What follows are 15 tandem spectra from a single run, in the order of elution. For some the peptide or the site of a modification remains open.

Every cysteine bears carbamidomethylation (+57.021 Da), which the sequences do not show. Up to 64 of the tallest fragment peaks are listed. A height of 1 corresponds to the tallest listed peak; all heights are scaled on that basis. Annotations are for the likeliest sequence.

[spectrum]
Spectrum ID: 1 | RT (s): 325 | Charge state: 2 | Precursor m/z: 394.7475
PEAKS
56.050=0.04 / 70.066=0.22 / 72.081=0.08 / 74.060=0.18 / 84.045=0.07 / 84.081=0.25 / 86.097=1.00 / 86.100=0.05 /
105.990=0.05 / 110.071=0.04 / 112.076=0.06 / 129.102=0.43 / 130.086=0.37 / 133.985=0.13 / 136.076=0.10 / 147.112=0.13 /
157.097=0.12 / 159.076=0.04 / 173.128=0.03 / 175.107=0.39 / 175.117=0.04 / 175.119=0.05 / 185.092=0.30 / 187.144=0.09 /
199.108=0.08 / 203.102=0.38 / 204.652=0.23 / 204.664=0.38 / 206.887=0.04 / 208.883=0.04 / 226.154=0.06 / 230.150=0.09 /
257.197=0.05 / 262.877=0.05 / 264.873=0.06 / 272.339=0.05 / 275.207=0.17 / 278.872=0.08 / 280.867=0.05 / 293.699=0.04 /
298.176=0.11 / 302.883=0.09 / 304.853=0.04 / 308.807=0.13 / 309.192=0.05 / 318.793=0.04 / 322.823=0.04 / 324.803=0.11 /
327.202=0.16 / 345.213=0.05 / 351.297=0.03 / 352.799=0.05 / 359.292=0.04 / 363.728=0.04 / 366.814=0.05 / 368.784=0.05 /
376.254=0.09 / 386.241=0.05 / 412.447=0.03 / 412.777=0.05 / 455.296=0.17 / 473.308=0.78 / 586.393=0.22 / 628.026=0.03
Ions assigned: 70.07 (Imm-P); 74.06 (a1); 84.08 (Imm-K-NH3); 86.10 (Imm-L/I); 129.10 (y1-H2O); 130.09 (y1-NH3); 147.11 (y1); 175.11 (a2); 185.09 (b2-H2O); 199.11 (internal PT); 203.10 (b2); 230.15 (internal TK); 257.20 (y2-H2O); 275.21 (y2); 293.70 (y5++); 298.18 (b3-H2O); 309.19 (internal PTK-H2O); 327.20 (internal PTK); 376.25 (y3); 455.30 (y4-H2O); 473.31 (y4); 586.39 (y5)
Proposed sequence: TTIPTKK
How sure: 99%
Alternatives: -

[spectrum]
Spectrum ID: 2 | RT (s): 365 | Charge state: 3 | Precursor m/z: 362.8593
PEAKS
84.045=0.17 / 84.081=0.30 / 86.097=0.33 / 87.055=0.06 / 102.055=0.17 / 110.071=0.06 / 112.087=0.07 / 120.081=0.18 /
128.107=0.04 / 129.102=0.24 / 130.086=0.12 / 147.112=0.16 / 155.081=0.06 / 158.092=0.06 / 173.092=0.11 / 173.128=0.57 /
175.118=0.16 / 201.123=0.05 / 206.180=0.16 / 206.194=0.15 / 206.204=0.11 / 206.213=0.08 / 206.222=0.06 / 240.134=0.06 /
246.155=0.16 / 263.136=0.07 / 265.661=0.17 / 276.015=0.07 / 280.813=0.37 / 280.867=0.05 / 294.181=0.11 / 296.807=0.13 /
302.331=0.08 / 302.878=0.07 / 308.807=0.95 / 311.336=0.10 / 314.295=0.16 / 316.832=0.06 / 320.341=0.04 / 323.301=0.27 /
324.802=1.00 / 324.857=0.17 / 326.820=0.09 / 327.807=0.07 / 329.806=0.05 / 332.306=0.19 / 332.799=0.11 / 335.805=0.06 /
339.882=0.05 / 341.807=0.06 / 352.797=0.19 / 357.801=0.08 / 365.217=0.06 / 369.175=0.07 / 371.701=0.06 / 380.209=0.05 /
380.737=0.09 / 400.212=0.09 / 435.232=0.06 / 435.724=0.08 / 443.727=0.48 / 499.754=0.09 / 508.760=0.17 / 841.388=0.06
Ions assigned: 86.10 (Imm-L/I); 87.06 (Imm-N); 112.09 (Imm-R-NH3); 158.09 (y1-NH3); 173.13 (a2); 175.12 (y1); 201.12 (b2); 265.66 (y4++); 371.70 (y6++); 400.21 (y7++); 443.73 (y8++)
Proposed sequence: SLSGPDNR(me2)GR
How sure: 70%
Alternatives: something else 30%

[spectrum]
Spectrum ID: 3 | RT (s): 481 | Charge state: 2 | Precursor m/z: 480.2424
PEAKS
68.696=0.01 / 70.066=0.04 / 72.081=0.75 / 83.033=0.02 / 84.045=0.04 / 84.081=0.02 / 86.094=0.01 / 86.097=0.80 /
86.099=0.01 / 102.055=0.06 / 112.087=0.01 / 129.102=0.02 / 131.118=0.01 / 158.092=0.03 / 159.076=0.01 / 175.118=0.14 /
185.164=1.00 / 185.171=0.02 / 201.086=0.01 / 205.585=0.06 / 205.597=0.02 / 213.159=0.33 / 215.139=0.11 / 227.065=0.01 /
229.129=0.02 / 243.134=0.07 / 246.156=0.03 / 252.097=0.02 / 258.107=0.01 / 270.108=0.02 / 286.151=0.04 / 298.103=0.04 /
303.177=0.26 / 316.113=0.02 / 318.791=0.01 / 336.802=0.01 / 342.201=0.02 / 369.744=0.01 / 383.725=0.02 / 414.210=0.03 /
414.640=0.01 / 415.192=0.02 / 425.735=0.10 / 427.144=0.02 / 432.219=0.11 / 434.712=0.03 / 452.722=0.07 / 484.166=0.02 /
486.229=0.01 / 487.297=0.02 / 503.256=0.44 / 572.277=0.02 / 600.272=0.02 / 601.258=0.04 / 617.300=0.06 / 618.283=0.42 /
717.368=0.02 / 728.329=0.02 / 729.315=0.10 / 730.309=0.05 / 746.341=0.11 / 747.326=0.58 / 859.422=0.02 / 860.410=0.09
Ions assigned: 72.08 (Imm-V); 84.05 (Imm-E-H2O); 86.10 (Imm-L/I); 102.06 (Imm-E); 112.09 (Imm-R-NH3); 158.09 (y1-NH3); 175.12 (y1); 185.16 (a2); 201.09 (internal AE); 213.16 (b2); 215.14 (internal LE-CO); 229.13 (y2-NH3); 243.13 (internal LE); 246.16 (y2); 258.11 (internal AEG); 286.15 (y3-NH3); 298.10 (internal EN(deam)A-H2O); 303.18 (y3); 316.11 (internal EN(deam)A); 342.20 (b3); 414.21 (y4-H2O); 415.19 (y4-NH3); 432.22 (y4); 486.23 (y5-NH3); 503.26 (y5); 600.27 (y6-H2O); 601.26 (y6-NH3); 618.28 (y6); 729.32 (y7-H2O); 747.33 (y7); 860.41 (y8)
Proposed sequence: VLEN(deam)AEGAR
How sure: 99%
Alternatives: -

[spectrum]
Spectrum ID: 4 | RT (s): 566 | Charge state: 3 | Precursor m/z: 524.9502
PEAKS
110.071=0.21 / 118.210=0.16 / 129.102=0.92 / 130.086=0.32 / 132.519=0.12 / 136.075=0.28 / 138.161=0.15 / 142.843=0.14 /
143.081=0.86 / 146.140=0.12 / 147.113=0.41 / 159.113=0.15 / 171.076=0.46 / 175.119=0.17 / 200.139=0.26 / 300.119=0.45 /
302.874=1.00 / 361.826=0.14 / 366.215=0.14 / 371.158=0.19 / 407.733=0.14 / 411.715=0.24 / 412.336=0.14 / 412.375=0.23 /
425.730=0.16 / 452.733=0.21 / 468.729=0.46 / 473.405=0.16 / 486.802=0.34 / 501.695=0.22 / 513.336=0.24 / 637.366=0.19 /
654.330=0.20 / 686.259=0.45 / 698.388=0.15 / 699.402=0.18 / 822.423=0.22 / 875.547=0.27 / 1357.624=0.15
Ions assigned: 110.07 (Imm-H); 129.10 (y1-H2O); 130.09 (y1-NH3); 143.08 (a2); 147.11 (y1); 171.08 (b2); 300.12 (b3); 371.16 (b4); 486.80 (y9++); 513.34 (y5); 637.37 (y12++); 875.55 (y8)
Proposed sequence: (+26)-SGEAETPPKHPGVLK
How sure: 85%
Alternatives: something else 15%

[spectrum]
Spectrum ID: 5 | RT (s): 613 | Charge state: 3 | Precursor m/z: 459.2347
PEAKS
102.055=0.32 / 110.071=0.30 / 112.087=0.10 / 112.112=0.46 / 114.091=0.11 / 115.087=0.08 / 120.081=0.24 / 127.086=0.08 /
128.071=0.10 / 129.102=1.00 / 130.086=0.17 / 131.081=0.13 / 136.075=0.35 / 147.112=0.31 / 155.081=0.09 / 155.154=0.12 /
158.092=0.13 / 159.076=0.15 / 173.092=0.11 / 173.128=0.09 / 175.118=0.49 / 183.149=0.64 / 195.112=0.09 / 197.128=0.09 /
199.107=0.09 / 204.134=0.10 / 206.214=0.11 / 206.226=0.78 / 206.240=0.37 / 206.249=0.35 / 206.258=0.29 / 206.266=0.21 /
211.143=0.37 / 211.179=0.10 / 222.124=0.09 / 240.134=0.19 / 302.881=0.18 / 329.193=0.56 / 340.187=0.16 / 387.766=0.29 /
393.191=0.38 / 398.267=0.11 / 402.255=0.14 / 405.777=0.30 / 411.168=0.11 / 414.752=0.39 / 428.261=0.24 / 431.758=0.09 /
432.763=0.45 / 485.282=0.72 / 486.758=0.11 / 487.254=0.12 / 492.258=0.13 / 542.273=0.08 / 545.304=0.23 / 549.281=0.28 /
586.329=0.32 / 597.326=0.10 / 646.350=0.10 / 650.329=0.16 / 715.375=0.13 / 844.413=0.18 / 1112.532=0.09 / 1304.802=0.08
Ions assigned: 102.06 (Imm-E); 112.09 (Imm-R-NH3); 112.11 (a1); 158.09 (y1-NH3); 175.12 (y1); 183.15 (a2); 211.14 (b2); 329.19 (y3-CH4SO); 340.19 (b3); 393.19 (y3); 428.26 (y4-CH4SO); 485.28 (y5-CH4SO); 492.26 (y4); 549.28 (y5); 586.33 (y6-CH4SO); 597.33 (b5); 650.33 (y6); 715.38 (y7-CH4SO); 844.41 (y8-CH4SO)
Proposed sequence: (+26)-LAEKEETGVAM(ox)R
How sure: 85%
Alternatives: something else 15%

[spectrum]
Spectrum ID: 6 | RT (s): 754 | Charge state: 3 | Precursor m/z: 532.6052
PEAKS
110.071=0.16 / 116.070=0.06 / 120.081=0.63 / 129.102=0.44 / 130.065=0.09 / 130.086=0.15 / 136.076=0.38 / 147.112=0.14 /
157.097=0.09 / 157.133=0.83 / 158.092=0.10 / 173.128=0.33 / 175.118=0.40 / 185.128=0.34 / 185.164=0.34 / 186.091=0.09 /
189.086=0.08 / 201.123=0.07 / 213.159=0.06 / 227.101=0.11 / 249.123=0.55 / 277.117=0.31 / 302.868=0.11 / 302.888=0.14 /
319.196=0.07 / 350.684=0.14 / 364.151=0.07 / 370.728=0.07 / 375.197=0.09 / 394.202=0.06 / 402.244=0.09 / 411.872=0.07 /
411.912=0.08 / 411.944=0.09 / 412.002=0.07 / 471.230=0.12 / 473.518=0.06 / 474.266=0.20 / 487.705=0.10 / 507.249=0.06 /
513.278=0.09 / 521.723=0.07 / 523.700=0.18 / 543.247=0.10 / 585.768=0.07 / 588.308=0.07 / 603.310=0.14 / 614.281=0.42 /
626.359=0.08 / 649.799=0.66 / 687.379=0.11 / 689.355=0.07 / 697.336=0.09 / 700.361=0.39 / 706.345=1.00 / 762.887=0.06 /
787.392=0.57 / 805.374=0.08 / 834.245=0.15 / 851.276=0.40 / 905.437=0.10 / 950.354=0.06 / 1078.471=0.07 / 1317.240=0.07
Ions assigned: 157.13 (a2); 158.09 (y1-NH3); 175.12 (y1); 185.13 (b2); 402.24 (y3); 471.23 (y13+++); 513.28 (y4-H2O); 521.72 (y9++); 585.77 (y10++); 588.31 (y5); 614.28 (y11++); 649.80 (y12++); 689.36 (y6); 697.34 (y13-H2O++); 706.35 (y13++); 762.89 (y14++); 905.44 (y8)
Proposed sequence: ALLAGKDSETGENIR + a sodium ion in place of a proton (+21.982 Da) (site open)
How sure: 90%
Alternatives: -

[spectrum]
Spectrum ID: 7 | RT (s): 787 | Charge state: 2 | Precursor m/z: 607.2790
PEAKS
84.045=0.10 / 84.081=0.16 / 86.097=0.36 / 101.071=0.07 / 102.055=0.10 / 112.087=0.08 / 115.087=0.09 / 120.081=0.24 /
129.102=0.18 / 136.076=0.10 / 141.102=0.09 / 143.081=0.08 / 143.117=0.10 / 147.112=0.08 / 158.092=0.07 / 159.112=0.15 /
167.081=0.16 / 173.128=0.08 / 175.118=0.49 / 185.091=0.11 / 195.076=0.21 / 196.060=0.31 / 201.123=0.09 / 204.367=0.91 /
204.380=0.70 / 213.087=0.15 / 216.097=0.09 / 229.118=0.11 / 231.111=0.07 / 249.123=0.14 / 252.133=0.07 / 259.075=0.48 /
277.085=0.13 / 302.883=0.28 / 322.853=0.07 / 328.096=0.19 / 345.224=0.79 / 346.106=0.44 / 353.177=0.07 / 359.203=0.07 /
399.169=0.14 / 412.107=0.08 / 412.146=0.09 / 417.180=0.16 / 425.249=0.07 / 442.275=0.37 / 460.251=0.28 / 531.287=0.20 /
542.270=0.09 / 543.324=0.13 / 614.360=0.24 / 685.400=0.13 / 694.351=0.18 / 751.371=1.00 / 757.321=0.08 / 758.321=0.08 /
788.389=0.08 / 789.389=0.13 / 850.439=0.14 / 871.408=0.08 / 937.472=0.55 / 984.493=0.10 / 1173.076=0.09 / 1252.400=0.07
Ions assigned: 84.05 (Imm-E-H2O); 86.10 (Imm-L/I); 102.06 (a1); 112.09 (Imm-R-NH3); 136.08 (Imm-Y); 158.09 (y1-NH3); 175.12 (y1); 213.09 (b2-CH4SO); 259.08 (b2-H2O); 277.09 (b2); 345.22 (y3); 346.11 (b3-H2O); 460.25 (y4); 531.29 (y5); 694.35 (y6); 751.37 (y7); 850.44 (y8); 937.47 (y9)
Proposed sequence: EM(ox)SVGYAN(deam)GIR
How sure: 99%
Alternatives: -

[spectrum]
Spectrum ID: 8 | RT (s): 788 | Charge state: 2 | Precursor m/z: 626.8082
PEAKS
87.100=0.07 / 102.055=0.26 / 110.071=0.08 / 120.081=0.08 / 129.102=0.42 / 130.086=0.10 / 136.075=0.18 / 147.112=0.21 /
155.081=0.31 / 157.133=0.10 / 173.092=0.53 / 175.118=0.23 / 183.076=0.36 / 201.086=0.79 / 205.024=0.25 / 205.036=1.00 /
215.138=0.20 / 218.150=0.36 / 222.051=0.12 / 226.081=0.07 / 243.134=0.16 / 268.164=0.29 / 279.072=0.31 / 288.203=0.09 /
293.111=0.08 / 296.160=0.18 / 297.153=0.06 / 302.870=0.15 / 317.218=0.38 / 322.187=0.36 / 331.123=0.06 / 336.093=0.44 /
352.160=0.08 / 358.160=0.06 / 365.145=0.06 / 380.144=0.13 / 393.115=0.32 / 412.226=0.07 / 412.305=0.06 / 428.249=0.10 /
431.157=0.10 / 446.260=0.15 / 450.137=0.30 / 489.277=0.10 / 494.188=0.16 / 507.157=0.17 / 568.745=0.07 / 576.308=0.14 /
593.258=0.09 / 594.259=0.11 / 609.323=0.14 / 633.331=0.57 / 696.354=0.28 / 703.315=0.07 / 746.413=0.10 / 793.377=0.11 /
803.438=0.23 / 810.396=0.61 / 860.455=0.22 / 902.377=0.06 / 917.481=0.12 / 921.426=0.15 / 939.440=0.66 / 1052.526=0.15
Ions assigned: 102.06 (a1); 129.10 (y1-H2O); 130.09 (y1-NH3); 136.08 (Imm-Y); 147.11 (y1); 173.09 (a2); 183.08 (b2-H2O); 201.09 (b2); 218.15 (y2); 296.16 (b3-H2O); 317.22 (y3); 331.12 (internal ENS); 365.15 (internal NSY); 380.14 (internal SYQ(deam)); 428.25 (y4-H2O); 446.26 (y4); 494.19 (internal ENSY); 609.32 (y5); 696.35 (y6); 793.38 (y7-NH3); 810.40 (y7); 921.43 (y8-H2O); 939.44 (y8); 1052.53 (y9)
Proposed sequence: EAIENSYQ(deam)VAK
How sure: 99%
Alternatives: -

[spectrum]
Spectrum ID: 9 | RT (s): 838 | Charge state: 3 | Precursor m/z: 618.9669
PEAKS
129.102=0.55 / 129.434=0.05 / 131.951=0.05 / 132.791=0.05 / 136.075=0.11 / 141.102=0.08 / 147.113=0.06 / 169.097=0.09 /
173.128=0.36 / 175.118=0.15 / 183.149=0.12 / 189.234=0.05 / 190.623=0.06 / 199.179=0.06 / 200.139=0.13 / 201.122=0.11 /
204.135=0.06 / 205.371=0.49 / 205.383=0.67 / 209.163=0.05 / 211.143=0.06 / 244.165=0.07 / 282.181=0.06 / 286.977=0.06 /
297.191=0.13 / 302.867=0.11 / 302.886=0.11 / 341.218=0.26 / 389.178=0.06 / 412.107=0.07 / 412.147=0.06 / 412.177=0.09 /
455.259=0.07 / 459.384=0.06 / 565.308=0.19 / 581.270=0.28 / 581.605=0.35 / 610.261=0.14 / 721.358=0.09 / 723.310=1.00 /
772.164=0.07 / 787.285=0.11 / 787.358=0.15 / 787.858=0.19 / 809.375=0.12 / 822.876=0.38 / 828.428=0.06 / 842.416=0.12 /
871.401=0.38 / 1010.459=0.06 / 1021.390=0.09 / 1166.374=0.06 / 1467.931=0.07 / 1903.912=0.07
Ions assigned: 136.08 (Imm-Y); 175.12 (y1); 183.15 (a2); 211.14 (b2); 282.18 (b3); 297.19 (internal PAK); 455.26 (b9++); 565.31 (y4); 581.27 (y15+++); 581.61 (y15+++ isotope); 610.26 (y10++); 723.31 (y12++); 787.36 (y13++); 787.86 (y13++ isotope); 809.38 (y6); 822.88 (y14++); 871.40 (y15++)
Proposed sequence: LPAKPEVSSDEDVQYR with a sodium ion in place of a proton (+21.982 Da); the site is not settled
How sure: 90%
Alternatives: -

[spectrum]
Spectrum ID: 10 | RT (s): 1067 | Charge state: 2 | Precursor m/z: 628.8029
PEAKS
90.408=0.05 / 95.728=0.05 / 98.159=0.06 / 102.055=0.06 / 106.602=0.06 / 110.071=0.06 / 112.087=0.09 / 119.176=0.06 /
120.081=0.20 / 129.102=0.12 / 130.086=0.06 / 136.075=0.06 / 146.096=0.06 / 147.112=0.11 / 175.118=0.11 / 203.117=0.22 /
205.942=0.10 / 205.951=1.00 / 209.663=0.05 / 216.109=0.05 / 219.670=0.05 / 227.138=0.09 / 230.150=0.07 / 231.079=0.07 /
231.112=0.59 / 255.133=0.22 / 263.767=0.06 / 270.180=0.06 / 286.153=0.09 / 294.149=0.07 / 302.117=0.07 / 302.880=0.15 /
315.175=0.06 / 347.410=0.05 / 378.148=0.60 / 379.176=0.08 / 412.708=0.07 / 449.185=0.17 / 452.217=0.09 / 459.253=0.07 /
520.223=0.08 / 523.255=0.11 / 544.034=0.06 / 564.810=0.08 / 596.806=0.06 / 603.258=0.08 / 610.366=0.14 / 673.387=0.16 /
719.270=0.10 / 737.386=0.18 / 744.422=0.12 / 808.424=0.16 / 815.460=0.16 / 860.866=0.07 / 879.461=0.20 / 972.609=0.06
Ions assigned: 120.08 (Imm-F); 129.10 (y1-H2O); 130.09 (y1-NH3); 147.11 (y1); 230.15 (y2-CH4SO); 294.15 (y2); 378.15 (b3); 449.19 (b4); 452.22 (y4); 459.25 (y5-CH4SO); 520.22 (b5); 523.26 (y5); 596.81 (parent-CH4SO++); 603.26 (b6-H2O); 673.39 (y7-CH4SO); 737.39 (y7); 744.42 (y8-CH4SO); 808.42 (y8); 815.46 (y9-CH4SO); 879.46 (y9)
Proposed sequence: (ac)-FGMAATLAGTM(ox)K
How sure: 90%
Alternatives: -

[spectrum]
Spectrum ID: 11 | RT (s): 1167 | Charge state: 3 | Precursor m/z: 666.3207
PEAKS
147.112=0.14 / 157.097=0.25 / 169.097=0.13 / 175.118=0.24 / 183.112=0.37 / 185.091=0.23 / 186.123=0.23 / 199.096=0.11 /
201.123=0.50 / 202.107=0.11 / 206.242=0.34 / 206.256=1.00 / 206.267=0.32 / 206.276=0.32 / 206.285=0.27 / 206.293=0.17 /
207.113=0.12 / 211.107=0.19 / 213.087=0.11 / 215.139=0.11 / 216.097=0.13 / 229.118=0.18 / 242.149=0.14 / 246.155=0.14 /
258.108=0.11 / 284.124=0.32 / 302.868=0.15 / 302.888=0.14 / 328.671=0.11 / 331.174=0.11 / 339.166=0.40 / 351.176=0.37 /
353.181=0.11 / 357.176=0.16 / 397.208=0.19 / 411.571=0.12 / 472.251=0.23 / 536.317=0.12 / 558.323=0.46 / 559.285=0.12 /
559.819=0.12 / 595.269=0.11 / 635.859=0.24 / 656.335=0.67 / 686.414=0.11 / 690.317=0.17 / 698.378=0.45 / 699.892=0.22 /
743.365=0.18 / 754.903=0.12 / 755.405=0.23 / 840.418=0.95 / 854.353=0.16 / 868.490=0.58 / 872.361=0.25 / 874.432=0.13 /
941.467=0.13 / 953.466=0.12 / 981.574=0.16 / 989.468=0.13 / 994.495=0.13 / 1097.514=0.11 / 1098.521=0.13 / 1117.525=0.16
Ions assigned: 175.12 (y1); 185.09 (a2); 213.09 (b2); 246.16 (y2); 284.12 (b3); 328.67 (y6++); 357.18 (internal ATPS); 397.21 (b4); 472.25 (y4); 559.29 (y5); 595.27 (b6-H2O); 656.34 (y6); 743.37 (y7); 840.42 (y8); 854.35 (b9-H2O); 872.36 (b9); 941.47 (y9); 994.50 (y10-H2O)
Proposed sequence: DPALDTN(deam)GSLATPSPSPEAR
How sure: 90%
Alternatives: -

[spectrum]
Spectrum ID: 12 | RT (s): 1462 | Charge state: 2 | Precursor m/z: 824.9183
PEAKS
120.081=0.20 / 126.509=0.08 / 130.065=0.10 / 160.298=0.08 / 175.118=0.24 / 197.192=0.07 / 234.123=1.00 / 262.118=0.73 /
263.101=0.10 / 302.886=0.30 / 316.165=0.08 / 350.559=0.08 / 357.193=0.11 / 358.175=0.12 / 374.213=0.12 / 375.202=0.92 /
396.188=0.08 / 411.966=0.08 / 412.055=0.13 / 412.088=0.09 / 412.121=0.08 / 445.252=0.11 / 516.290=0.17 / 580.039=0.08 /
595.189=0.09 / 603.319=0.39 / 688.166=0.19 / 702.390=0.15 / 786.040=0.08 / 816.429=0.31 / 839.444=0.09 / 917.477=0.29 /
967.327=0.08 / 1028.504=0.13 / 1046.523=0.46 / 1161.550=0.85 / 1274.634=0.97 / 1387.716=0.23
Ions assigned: 120.08 (Imm-F); 175.12 (y1); 234.12 (a2); 262.12 (b2); 357.19 (b3-H2O); 358.18 (b3-NH3); 374.21 (y3); 375.20 (b3); 445.25 (y4); 516.29 (y5); 603.32 (b5); 702.39 (y7); 816.43 (y8); 917.48 (y9); 1028.50 (b9-H2O); 1046.52 (b9); 1161.55 (y11); 1274.63 (y12); 1387.72 (y13)
Proposed sequence: NFILDQ(deam)TNVSAAAQR
How sure: 99%
Alternatives: -

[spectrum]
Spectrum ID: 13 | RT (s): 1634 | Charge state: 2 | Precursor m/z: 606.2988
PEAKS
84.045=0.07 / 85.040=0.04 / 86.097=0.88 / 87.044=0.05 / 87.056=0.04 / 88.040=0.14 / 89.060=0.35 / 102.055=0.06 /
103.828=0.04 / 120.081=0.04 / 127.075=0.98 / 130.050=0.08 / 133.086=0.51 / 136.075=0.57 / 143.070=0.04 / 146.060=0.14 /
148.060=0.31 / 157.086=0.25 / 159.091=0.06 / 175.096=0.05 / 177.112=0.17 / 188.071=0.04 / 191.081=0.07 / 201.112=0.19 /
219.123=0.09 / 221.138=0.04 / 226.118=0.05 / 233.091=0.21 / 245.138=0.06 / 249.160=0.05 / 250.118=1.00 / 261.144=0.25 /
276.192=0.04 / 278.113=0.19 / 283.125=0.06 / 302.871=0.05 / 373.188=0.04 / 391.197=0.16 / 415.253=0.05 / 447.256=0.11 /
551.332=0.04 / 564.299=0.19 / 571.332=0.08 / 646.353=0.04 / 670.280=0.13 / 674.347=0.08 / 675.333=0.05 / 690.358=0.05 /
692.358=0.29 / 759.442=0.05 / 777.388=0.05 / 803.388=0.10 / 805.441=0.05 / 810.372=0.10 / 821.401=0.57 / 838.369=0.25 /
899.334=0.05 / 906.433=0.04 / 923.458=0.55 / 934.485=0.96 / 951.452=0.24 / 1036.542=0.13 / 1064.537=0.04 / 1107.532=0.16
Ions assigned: 84.05 (Imm-E-H2O); 86.10 (Imm-L/I); 87.06 (a1); 102.06 (Imm-E); 130.05 (y1-H2O); 136.08 (Imm-Y); 148.06 (y1); 226.12 (internal QP); 250.12 (a2); 261.14 (y2); 278.11 (b2); 373.19 (b3-H2O); 391.20 (b3); 670.28 (b5); 803.39 (y7-H2O); 810.37 (a7); 821.40 (y7); 838.37 (b7); 923.46 (a8); 934.49 (y8); 951.45 (b8); 1036.54 (a9); 1064.54 (b9)
Proposed sequence: NYLEQPAILE with a sodium ion in place of a proton (+21.982 Da); the site is not settled
How sure: 90%
Alternatives: -

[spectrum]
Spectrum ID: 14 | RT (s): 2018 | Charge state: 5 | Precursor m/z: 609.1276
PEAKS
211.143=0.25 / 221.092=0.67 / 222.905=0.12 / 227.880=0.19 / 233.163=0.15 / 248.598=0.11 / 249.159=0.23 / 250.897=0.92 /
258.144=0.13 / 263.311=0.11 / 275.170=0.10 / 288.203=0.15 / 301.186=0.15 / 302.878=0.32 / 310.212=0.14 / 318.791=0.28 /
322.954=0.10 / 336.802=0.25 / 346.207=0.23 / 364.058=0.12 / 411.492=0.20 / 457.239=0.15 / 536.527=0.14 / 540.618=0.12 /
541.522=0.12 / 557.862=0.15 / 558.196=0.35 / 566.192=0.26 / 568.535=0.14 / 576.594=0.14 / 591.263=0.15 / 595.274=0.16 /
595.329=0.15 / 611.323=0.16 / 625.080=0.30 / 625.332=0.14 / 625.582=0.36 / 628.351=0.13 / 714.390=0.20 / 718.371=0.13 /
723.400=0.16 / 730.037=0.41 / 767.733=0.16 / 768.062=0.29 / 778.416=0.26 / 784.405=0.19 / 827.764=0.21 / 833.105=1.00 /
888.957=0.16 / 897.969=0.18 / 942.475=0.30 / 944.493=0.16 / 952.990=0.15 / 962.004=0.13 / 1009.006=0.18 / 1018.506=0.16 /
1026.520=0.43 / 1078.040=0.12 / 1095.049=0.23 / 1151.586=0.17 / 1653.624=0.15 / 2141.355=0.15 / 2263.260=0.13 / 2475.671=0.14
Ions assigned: 221.09 (b2); 258.14 (y2-NH3); 275.17 (y2); 310.21 (internal IPV); 346.21 (y3); 457.24 (y4-NH3); 611.32 (y5); 768.06 (y20+++); 784.41 (y14++); 888.96 (y16-H2O++); 897.97 (y16++); 942.48 (y8); 952.99 (y17-H2O++); 962.00 (y17++); 1026.52 (y18++); 1095.05 (y19++); 1151.59 (y20++)
Proposed sequence: GYIPIPVIHEQNITRPAAQ(deam)PSFHQAQK
How sure: 75%
Alternatives: GYIPIPVIHEQN(deam)ITRPAAQPSFHQAQK 10%; something else 15%
Localization is not certain.

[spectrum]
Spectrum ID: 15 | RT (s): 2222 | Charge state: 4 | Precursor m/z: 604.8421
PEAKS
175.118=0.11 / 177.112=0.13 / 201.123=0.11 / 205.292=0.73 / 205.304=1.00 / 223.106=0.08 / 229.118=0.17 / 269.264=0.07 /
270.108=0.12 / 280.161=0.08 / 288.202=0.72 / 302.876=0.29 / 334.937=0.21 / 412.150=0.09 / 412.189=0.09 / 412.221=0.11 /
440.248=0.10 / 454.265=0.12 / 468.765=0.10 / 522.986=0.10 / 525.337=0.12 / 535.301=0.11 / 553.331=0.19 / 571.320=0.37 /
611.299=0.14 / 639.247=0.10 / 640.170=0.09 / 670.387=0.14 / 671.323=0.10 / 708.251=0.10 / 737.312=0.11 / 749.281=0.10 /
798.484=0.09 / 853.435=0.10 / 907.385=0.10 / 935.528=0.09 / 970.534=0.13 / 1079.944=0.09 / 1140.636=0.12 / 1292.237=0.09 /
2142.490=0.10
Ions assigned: 175.12 (y1); 270.11 (internal PGD); 288.20 (y2); 440.25 (internal DKVP); 454.27 (b4); 525.34 (a5); 535.30 (y10++); 553.33 (b5); 571.32 (y5); 611.30 (internal PGDIVE); 670.39 (y6); 798.48 (y7); 935.53 (b9); 970.53 (y9); 1140.64 (y11)
Proposed sequence: (+26)-AKDIVPGDIVEIAVGDKVPADIR
How sure: 80%
Alternatives: something else 20%

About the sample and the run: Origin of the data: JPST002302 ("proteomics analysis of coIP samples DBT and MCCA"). Organism of origin: Mus musculus. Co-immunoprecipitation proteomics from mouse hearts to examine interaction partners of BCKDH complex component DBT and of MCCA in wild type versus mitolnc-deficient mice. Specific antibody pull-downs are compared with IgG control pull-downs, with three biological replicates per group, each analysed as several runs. Sample conditions: treatment: IgG control pull-down. The proteins had been digested by trypsin. Fragmentation was carried out by HCD, with Q Exactive as the instrument.